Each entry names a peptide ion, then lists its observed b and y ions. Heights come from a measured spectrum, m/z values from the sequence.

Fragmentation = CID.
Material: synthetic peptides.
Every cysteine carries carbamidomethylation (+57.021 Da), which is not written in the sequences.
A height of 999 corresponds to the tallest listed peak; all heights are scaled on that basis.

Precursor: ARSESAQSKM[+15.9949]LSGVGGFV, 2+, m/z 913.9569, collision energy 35
```text
Mz 444.220 Int 10 "b4"
Mz 531.252 Int 10 "b5"
Mz 602.289 Int 30 "b6"
Mz 603.301 Int 10 "b11++"
Mz 622.320 Int 20 "y7"
Mz 724.862 Int 20 "b14++"
Mz 730.348 Int 110 "b7"
Mz 735.404 Int 20 "y8"
Mz 753.372 Int 10 "b15++"
Mz 781.883 Int 10 "b16++"
Mz 817.380 Int 40 "b8"
Mz 855.417 Int 60 "b17++"
Mz 882.439 Int 999 "y9"
Mz 945.475 Int 70 "b9"
Mz 1010.534 Int 10 "y10"
Mz 1092.510 Int 30 "b10"
Mz 1097.566 Int 20 "y11"
Mz 1205.594 Int 40 "b11"
Mz 1292.626 Int 20 "b12"
Mz 1349.648 Int 10 "b13"
Mz 1448.716 Int 10 "b14"
```

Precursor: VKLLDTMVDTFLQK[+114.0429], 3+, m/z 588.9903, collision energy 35
```text
Mz 228.171 Int 50 "b2"
Mz 261.156 Int 649 "y1"
Mz 325.187 Int 20 "y4++"
Mz 341.255 Int 20 "b3"
Mz 375.711 Int 70 "y5++"
Mz 389.214 Int 260 "y2"
Mz 401.231 Int 140 "b7++"
Mz 433.224 Int 110 "y6++"
Mz 450.765 Int 320 "b8++"
Mz 454.339 Int 130 "b4"
Mz 482.759 Int 160 "y7++"
Mz 502.298 Int 470 "y3"
Mz 508.278 Int 340 "b9++"
Mz 548.279 Int 50 "y8++"
Mz 558.802 Int 330 "b10++"
Mz 569.366 Int 150 "b5"
Mz 598.803 Int 10 "y9++"
Mz 632.336 Int 529 "b11++"
Mz 649.367 Int 220 "y4"
Mz 656.316 Int 60 "y10++"
Mz 670.413 Int 80 "b6"
Mz 688.878 Int 240 "b12++"
Mz 712.858 Int 20 "y11++"
Mz 750.414 Int 140 "y5"
Mz 752.908 Int 999 "b13++"
Mz 769.400 Int 50 "y12++"
Mz 801.454 Int 320 "b7"
Mz 833.448 Int 20 "y13++"
Mz 865.441 Int 360 "y6"
Mz 900.522 Int 130 "b8"
Mz 964.510 Int 80 "y7"
Mz 1015.549 Int 40 "b9"
Mz 1116.597 Int 20 "b10"
Mz 1263.665 Int 30 "b11"
Mz 1376.749 Int 10 "b12"
```

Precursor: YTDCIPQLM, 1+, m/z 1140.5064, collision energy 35
```text
Mz 488.254 Int 999 "y4"
Mz 540.176 Int 10 "b4"
Mz 601.338 Int 20 "y5"
Mz 653.260 Int 130 "b5"
Mz 750.313 Int 10 "b6"
Mz 761.368 Int 20 "y6"
Mz 876.395 Int 10 "y7"
Mz 878.371 Int 90 "b7"
Mz 991.455 Int 649 "b8"
```

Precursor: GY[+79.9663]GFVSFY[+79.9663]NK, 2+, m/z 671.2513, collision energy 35
```text
Mz 261.156 Int 30 "y2"
Mz 301.058 Int 80 "b2"
Mz 358.080 Int 80 "b3"
Mz 504.185 Int 180 "y3"
Mz 505.148 Int 190 "b4"
Mz 521.226 Int 10 "y8++"
Mz 604.217 Int 569 "b5"
Mz 642.741 Int 290 "y9++"
Mz 651.254 Int 260 "y4"
Mz 691.249 Int 30 "b6"
Mz 738.286 Int 999 "y5"
Mz 837.354 Int 250 "y6"
Mz 838.317 Int 120 "b7"
Mz 984.423 Int 70 "y7"
Mz 1041.444 Int 130 "y8"
Mz 1081.347 Int 40 "b8"
Mz 1195.390 Int 50 "b9"
```

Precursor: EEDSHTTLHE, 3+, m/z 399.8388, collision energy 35
```text
Mz 285.119 Int 10 "y2"
Mz 369.182 Int 80 "y6++"
Mz 374.119 Int 20 "b3"
Mz 412.698 Int 280 "y7++"
Mz 461.151 Int 90 "b4"
Mz 470.212 Int 999 "y8++"
Mz 499.251 Int 40 "y4"
Mz 525.728 Int 20 "b9++"
Mz 534.733 Int 10 "y9++"
Mz 600.299 Int 10 "y5"
```

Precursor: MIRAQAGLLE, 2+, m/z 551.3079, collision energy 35
```text
Mz 245.132 Int 20 "b2"
Mz 261.145 Int 320 "y2"
Mz 374.229 Int 40 "y3"
Mz 401.233 Int 100 "b3"
Mz 421.239 Int 340 "b8++"
Mz 431.250 Int 70 "y4"
Mz 472.270 Int 40 "b4"
Mz 477.781 Int 759 "b9++"
Mz 485.788 Int 130 "y9++"
Mz 502.287 Int 110 "y5"
Mz 600.329 Int 150 "b5"
Mz 630.346 Int 20 "y6"
Mz 671.366 Int 160 "b6"
Mz 701.383 Int 100 "y7"
Mz 728.387 Int 110 "b7"
Mz 841.471 Int 999 "b8"
Mz 857.484 Int 110 "y8"
Mz 954.555 Int 300 "b9"
Mz 970.568 Int 20 "y9"
```

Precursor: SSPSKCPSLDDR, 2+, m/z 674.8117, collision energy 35
```text
Mz 272.124 Int 30 "b3"
Mz 290.146 Int 210 "y2"
Mz 359.156 Int 30 "b4"
Mz 405.173 Int 20 "y3"
Mz 416.187 Int 30 "b8++"
Mz 472.729 Int 20 "b9++"
Mz 487.251 Int 30 "b5"
Mz 495.737 Int 90 "y8++"
Mz 518.257 Int 10 "y4"
Mz 530.242 Int 10 "b10++"
Mz 539.253 Int 70 "y9++"
Mz 587.756 Int 999 "b11++"
Mz 605.289 Int 40 "y5"
Mz 631.296 Int 70 "y11++"
Mz 647.282 Int 200 "b6"
Mz 702.342 Int 390 "y6"
Mz 744.334 Int 20 "b7"
Mz 831.367 Int 10 "b8"
Mz 862.372 Int 420 "y7"
Mz 944.451 Int 40 "b9"
Mz 990.467 Int 60 "y8"
Mz 1059.478 Int 220 "b10"
Mz 1077.499 Int 50 "y9"
Mz 1174.505 Int 80 "b11"
```

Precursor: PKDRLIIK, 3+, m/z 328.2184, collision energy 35
```text
Mz 147.113 Int 150 "y1"
Mz 226.155 Int 60 "b2"
Mz 243.686 Int 20 "y4++"
Mz 249.145 Int 50 "b4++"
Mz 260.197 Int 40 "y2"
Mz 305.687 Int 50 "b5++"
Mz 321.737 Int 110 "y5++"
Mz 341.182 Int 40 "b3"
Mz 362.229 Int 410 "b6++"
Mz 373.281 Int 20 "y3"
Mz 379.250 Int 539 "y6++"
Mz 418.771 Int 999 "b7++"
Mz 443.298 Int 539 "y7++"
Mz 486.365 Int 20 "y4"
Mz 610.367 Int 10 "b5"
Mz 723.451 Int 30 "b6"
```

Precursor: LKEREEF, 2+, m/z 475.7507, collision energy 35
```text
Mz 166.086 Int 131 "y1"
Mz 242.186 Int 131 "b2"
Mz 295.129 Int 36 "y2"
Mz 328.690 Int 36 "b5++"
Mz 355.161 Int 12 "y5++"
Mz 371.229 Int 71 "b3"
Mz 393.211 Int 654 "b6++"
Mz 419.209 Int 583 "y6++"
Mz 424.171 Int 107 "y3"
Mz 527.330 Int 48 "b4"
Mz 580.273 Int 178 "y4"
Mz 656.373 Int 83 "b5"
Mz 709.315 Int 999 "y5"
Mz 785.415 Int 143 "b6"
Mz 837.410 Int 48 "y6"
```

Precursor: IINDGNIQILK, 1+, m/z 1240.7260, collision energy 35
```text
Mz 373.281 Int 20 "y3"
Mz 456.245 Int 40 "b4"
Mz 501.340 Int 190 "y4"
Mz 513.267 Int 20 "b5"
Mz 614.424 Int 130 "y5"
Mz 627.310 Int 140 "b6"
Mz 728.466 Int 40 "y6"
Mz 740.394 Int 210 "b7"
Mz 785.488 Int 999 "y7"
Mz 868.452 Int 240 "b8"
Mz 900.515 Int 170 "y8"
Mz 981.536 Int 240 "b9"
Mz 1014.558 Int 340 "y9"
Mz 1094.620 Int 60 "b10"
Mz 1127.642 Int 20 "y10"
```